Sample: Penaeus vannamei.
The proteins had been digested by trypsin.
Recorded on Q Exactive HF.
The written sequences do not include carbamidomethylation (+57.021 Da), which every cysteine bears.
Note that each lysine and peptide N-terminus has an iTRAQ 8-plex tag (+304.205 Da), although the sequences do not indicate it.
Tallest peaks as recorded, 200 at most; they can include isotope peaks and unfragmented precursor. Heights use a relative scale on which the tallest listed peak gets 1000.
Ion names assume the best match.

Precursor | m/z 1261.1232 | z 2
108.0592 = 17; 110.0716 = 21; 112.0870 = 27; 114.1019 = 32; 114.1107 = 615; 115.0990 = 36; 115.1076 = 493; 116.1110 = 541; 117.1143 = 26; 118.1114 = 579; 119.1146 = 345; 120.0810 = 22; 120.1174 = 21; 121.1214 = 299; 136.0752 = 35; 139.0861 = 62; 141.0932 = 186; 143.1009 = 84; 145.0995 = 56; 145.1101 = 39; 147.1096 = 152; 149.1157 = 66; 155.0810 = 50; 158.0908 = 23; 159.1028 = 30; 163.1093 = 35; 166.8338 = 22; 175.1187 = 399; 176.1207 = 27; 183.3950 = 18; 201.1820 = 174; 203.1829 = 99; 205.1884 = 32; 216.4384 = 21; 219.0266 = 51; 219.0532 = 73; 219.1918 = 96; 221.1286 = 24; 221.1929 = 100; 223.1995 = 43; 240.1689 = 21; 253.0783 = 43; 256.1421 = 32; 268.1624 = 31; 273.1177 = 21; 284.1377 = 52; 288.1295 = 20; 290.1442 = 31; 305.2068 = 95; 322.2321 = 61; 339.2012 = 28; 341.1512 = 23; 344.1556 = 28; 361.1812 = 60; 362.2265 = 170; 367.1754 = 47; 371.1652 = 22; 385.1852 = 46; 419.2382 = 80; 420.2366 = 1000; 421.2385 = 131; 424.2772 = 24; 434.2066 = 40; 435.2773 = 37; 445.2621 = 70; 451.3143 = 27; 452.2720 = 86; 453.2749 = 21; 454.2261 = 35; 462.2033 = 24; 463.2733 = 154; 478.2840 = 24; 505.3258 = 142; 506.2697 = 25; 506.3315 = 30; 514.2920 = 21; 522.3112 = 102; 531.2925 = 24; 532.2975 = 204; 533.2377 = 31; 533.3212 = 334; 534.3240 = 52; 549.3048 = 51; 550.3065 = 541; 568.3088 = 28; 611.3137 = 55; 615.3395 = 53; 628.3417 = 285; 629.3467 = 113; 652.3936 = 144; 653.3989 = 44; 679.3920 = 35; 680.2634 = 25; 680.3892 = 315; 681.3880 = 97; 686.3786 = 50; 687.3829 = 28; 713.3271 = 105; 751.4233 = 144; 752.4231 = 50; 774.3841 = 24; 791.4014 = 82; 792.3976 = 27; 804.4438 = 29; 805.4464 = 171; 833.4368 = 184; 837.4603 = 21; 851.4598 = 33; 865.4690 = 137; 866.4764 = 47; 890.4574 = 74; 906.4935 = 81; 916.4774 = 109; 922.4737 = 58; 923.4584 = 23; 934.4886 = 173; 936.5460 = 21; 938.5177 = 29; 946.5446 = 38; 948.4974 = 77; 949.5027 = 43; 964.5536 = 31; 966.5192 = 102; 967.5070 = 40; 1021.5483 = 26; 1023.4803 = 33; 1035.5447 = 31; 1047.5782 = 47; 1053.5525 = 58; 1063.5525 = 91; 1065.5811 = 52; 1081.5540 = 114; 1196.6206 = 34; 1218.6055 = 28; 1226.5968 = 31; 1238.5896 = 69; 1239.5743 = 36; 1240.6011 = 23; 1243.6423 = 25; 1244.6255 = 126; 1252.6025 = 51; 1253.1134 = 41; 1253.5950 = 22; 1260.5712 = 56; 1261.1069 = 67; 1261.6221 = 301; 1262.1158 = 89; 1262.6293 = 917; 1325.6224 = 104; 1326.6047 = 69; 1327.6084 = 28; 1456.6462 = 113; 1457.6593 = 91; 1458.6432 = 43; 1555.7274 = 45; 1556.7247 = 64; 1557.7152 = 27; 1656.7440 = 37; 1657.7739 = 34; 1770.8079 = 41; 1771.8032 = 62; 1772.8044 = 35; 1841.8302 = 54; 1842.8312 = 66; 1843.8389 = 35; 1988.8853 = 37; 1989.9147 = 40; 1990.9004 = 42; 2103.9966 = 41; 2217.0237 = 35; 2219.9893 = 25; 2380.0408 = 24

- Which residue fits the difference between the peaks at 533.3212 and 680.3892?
  The gap is 147.0680, which matches phenylalanine (F), residue mass 147.0684.

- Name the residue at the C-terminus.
  Arginine [R].

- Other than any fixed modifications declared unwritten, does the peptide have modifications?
  No, there is none to report.

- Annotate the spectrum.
  112.0870 imm R-NH3, 114.1019 reporter, 114.1107 reporter, 115.1076 reporter, 116.1110 reporter, 117.1143 reporter, 118.1114 reporter, 119.1146 reporter, 120.1174 reporter, 121.1214 reporter, 136.0752 imm Y, 155.0810 int PG, 158.0908 y1-NH3, 175.1187 y1, 176.1207 y1 M+1, 268.1624 int PGI, 273.1177 y2-NH3, 290.1442 y2, 339.2012 int PGIA, 344.1556 y3-NH3, 361.1812 y3, 420.2366 b1, 421.2385 b1 M+1, 454.2261 int PGIAD, 505.3258 a2, 506.3315 a2 M+1, 531.2925 y5, 533.3212 b2, 534.3240 b2 M+1, 611.3137 y6-NH3, 628.3417 y6, 629.3467 y6 M+1, 652.3936 a3, 653.3989 a3 M+1, 680.3892 b3, 681.3880 b3 M+1, 751.4233 b4, 752.4231 b4 M+1, 774.3841 y7-NH3, 791.4014 y7, 792.3976 y7 M+1, 865.4690 b5, 866.4764 b5 M+1, 938.5177 a6, 948.4974 b6-H2O, 949.5027 b6-H2O M+1, 966.5192 b6, 1023.4803 y9, 1047.5782 b7-H2O, 1065.5811 b7, 1196.6206 b8, 1238.5896 y12, 1252.6025 prec-NH3(2+), 1253.1134 prec-NH3(2+) M+1, 1325.6224 y13, 1456.6462 y14, 1457.6593 y14 M+1, 1555.7274 y15, 1556.7247 y15 M+1, 1557.7152 y15 M+2, 1656.7440 y16, 1770.8079 y17, 1771.8032 y17 M+1, 1772.8044 y17 M+2, 1841.8302 y18, 1842.8312 y18 M+1, 1843.8389 y18 M+2, 1988.8853 y19

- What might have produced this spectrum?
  {"DLFANTVMSGGTTMYPGIADR": 0.99}